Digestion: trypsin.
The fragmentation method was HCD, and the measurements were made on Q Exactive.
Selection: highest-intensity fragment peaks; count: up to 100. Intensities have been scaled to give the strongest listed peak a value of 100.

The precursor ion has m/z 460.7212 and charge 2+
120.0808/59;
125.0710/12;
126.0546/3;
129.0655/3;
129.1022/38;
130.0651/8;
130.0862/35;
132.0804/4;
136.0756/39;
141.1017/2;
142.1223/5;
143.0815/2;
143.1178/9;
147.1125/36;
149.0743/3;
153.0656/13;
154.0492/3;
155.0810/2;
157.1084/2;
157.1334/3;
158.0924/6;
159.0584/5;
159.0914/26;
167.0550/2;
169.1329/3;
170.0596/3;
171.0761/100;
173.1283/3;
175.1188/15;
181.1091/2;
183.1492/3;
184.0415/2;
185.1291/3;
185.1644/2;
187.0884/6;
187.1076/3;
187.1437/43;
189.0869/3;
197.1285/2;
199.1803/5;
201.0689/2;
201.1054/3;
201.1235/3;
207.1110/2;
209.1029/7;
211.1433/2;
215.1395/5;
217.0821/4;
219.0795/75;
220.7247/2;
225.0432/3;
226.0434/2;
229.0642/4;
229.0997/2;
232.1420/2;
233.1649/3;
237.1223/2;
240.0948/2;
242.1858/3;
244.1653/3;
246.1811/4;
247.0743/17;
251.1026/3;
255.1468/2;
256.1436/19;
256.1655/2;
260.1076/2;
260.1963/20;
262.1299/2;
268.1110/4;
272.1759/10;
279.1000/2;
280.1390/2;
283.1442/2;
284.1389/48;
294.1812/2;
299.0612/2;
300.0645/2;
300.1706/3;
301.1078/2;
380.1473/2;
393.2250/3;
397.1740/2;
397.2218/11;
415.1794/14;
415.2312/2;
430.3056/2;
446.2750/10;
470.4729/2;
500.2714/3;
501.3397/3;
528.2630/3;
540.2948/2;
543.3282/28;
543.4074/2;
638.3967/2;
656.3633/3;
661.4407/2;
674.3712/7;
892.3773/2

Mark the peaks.
147.11	y1
260.20	y2
446.28	y3
543.33	y4
674.37	y5
247.07	b2
129.10	y1-H2O
130.09	y1-NH3
242.19	y2-H2O
229.06	b2-H2O
219.08	a2
397.22	int. PWI
415.18	int. MPW
528.26	int. MPWI
159.09	imm. W

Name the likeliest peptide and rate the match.
DMMPWIK
Confidence in the match: 98%

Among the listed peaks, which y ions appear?
y1, y2, y3, y4 and y5.

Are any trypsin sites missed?
No, none.

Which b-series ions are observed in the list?
b2.

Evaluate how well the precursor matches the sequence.
The error is -1.9 ppm, given a calculated m/z of 460.7221.